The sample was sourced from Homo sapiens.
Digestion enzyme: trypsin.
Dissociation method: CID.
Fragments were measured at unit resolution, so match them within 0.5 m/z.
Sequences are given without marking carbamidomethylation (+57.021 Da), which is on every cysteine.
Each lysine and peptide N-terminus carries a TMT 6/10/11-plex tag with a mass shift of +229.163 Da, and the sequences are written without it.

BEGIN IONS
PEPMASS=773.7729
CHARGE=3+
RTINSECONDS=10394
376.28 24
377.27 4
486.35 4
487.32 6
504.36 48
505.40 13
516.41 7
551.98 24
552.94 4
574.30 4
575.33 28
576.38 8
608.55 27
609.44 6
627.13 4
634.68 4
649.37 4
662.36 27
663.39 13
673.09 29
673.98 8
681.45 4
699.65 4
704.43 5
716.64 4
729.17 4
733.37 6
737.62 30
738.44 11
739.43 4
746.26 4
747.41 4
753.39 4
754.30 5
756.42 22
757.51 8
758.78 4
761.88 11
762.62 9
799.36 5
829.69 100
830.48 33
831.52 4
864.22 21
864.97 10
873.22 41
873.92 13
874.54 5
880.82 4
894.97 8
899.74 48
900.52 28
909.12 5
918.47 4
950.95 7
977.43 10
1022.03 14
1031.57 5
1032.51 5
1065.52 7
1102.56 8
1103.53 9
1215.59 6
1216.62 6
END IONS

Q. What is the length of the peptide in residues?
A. Number of residues: 17.

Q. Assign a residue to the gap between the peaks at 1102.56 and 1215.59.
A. The step is 113.03; leucine or isoleucine (L/I) has residue mass 113.08 and matches it.

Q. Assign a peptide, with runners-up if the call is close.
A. QGNEIFLALEEAISAQK 99%

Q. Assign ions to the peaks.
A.
376.28 → y1
504.36 → y2
575.33 → y3
662.36 → y4
918.47 → b6
1031.57 → b7
1102.56 → b8
551.98 → b8^2
1215.59 → b9
608.55 → b9^2
673.09 → b10^2
737.62 → b11^2
829.69 → b13^2
873.22 → b14^2
486.35 → y2-H2O
487.32 → y2-NH3
753.39 → b5-H2O
864.22 → b14-H2O^2
899.74 → b15-H2O^2
377.27 → y1 13C
505.40 → y2 13C
576.38 → y3 13C
663.39 → y4 13C